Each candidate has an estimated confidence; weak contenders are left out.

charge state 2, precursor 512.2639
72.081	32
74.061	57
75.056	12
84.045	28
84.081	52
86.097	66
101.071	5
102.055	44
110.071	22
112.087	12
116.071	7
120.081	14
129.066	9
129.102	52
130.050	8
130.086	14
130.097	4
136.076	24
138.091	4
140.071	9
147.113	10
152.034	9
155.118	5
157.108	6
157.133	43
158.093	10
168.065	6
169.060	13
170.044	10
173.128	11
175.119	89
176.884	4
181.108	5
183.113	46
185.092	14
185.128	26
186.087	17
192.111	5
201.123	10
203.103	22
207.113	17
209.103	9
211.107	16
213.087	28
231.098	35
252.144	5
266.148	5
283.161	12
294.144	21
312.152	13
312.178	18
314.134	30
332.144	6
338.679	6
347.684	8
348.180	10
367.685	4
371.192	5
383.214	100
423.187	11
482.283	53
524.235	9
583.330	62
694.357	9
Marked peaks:
- 175.119: y1
- 312.178: y2
- 383.214: y3
- 482.283: y4
- 583.330: y5
- 211.107: b2
- 312.152: b3
- 157.108: y1-H2O
- 158.093: y1-NH3
- 283.161: y5-H2O++
- 694.357: y6-H2O
- 347.684: y6-H2O++
- 348.180: y6-NH3++
- 294.144: b3-H2O
- 423.187: b4-H2O
- 524.235: b5-H2O
- 84.045: a1
- 183.113: a2
- 173.128: internal VT-CO
- 181.108: internal AH-CO
- 201.123: internal VT
- 203.103: internal TE-CO
- 209.103: internal AH
- 213.087: internal TE-H2O
- 231.098: internal TE
- 314.134: internal TET-H2O
- 332.144: internal TET
- 72.081: imm(V)
- 74.061: imm(T)
- 101.071: imm(Q)
- 102.055: imm(E)
- 110.071: imm(H)
- 112.087: imm(R-NH3)
Best hit: (pyro)-QVTETVAHR (confident)
Theoretical neutral mass: 1022.5145 Da
Error: -1.2 ppm
Matched intensity: 64%
Bond coverage: 7 of 8
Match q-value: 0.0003
Residues the ladder does not order: Q1-V2

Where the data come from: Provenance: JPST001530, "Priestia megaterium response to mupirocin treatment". The origin of the sample is Priestia megaterium NBRC 15308 = ATCC 14581. The sample: strain: NBRC 15308 (ATCC 14581). Enzyme used for proteolysis: trypsin. Note that the instrument was Q Exactive.